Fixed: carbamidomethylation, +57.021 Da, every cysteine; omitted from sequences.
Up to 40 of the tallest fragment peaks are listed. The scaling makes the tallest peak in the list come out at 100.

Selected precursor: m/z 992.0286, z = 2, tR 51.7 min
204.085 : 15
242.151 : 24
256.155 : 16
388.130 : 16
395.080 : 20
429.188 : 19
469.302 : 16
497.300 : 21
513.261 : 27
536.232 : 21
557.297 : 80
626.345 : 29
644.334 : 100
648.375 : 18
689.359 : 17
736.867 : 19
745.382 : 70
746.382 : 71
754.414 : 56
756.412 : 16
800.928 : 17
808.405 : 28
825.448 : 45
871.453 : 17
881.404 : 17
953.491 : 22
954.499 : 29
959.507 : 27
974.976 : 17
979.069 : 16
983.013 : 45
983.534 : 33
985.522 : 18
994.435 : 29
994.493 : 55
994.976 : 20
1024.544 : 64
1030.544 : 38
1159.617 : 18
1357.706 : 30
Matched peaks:
y5	557.297
y6 +S	644.334
y7 +T	745.382
y9 +TL	959.507
y10 +A	1030.544
y13 +QAQ	1357.706
y17++	871.453
b2 +LQ	242.151
b5 +AAL	497.300
b6 +E	626.345
b7 +Q	754.414
b8 +A	825.448
b9 +Q	953.491
b10 +A	1024.544
b8-NH3	808.405
parent-H2O++	983.013
parent-NH3++	983.534
Peptide candidates:
  LQAALEQAQATLTSPEVGR - 99%
Modifications: none
Precursor error: -0.3 ppm
Share of listed intensity explained: 58%
Bond coverage: 10 of 18
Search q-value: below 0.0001
From protein: Nesprin-1 (SYNE1, Q8NF91)
Position in protein: 5644-5662
Species: Homo sapiens
Observed mass: 1982.043 Da

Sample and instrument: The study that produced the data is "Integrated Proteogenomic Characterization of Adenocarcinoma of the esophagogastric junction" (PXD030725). Sampled organism(s): Homo sapiens. Proteins were digested with trypsin. The instrument used was autoflex.